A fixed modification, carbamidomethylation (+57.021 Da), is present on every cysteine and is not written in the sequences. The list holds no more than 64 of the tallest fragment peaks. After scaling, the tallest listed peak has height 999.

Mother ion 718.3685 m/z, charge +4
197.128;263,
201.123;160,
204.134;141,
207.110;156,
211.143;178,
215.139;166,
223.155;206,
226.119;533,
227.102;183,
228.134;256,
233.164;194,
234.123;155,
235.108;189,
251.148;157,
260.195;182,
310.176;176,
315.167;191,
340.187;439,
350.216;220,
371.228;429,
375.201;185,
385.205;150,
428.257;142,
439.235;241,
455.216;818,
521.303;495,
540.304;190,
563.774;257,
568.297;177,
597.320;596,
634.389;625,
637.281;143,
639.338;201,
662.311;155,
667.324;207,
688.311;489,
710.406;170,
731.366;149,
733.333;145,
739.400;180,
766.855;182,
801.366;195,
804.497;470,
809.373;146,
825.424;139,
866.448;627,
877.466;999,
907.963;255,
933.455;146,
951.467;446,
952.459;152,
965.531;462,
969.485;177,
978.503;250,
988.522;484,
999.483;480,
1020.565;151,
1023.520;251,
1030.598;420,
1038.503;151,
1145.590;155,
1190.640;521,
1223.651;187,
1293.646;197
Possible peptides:
#1 KIEPELDGSSPVTSHDASTN(deam)GLINFIK: 95%
Elemental formula: C125H200N32O45; Theoretical neutral mass: 2869.4345 Da; Mass error: +3.6 ppm; Explained intensity: 32%; Bond coverage: 13 of 26; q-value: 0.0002; Organism: Felis catus; Measured neutral mass: 2869.445 Da; Residues whose order the peaks leave open: K1-E3, P4-E5, G8-S9, P11-H15, D16-S18, T19-N20, G21-L22, I26-K27
Fragment matches: {"y2": 260.195, "y3^2": 204.134, "y4": 521.303, "y5": 634.389, "y7": 804.497, "y9": 1020.565, "y12": 1293.646, "y17^2": 907.963, "y18^2": 951.467, "y20^2": 1023.520, "b3": 371.228, "b5": 597.320, "b6": 710.406, "b7": 825.424, "b9": 969.485, "b9-17": 952.459, "b10-18": 1038.503, "int(IEP)": 340.187, "int(INF)": 375.201, "int(SPVT)": 385.205}

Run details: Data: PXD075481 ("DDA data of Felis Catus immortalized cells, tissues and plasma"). Sample species: Felis catus. Sample conditions: material: brain tissue; health: healthy. The peptides result from digestion with trypsin. Instrument: Q Exactive HF, HCD.